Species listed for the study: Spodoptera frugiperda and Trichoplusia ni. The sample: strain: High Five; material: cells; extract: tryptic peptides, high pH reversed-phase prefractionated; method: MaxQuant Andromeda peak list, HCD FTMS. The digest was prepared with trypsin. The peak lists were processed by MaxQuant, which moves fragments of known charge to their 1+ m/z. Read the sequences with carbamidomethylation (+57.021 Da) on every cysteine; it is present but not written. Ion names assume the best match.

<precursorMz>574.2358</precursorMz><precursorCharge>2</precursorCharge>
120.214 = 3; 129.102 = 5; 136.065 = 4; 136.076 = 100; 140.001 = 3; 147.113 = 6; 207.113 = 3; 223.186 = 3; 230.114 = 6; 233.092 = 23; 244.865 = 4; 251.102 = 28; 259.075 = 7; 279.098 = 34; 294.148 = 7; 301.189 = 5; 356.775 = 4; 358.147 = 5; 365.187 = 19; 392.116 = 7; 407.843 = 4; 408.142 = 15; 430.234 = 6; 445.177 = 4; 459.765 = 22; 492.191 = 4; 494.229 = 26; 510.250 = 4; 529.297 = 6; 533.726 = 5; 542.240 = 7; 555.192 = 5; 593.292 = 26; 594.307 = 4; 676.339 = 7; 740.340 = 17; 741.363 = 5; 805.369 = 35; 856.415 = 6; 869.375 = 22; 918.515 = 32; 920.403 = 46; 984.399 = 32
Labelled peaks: y(1) +K at 147.11 | y(2) +M[Oxidation] at 294.15 | y(3) +A at 365.19 | y(4) +E at 494.23 | y(5) +V at 593.29 | y(6) +M[Oxidation] at 740.34 | y(7) +E at 869.38 | y(8) +D at 984.40 | b(2) +YD at 279.10 | b(3) +E at 408.14 | y(1)-H2O at 129.10 | y(3)-CH4SO at 301.19 | y(5)-CH4SO at 529.30 | y(6)-CH4SO at 676.34 | y(8)-CH4SO at 920.40 | a(2) at 251.10 | parent-CH4SO^2 at 542.24 | DEM[Oxidation] internal at 392.12 | immonium Y at 136.08
Likeliest peptide: YDEM[Oxidation]VEAM[Oxidation]K
Assignment confidence: confident, 99%
Other contenders: -
Theoretical neutral mass: 1146.4573 Da
Error: -0.2 ppm
Intensity explained: 68%
Bonds covered: 8 of 8
Neutral mass: 1146.457 Da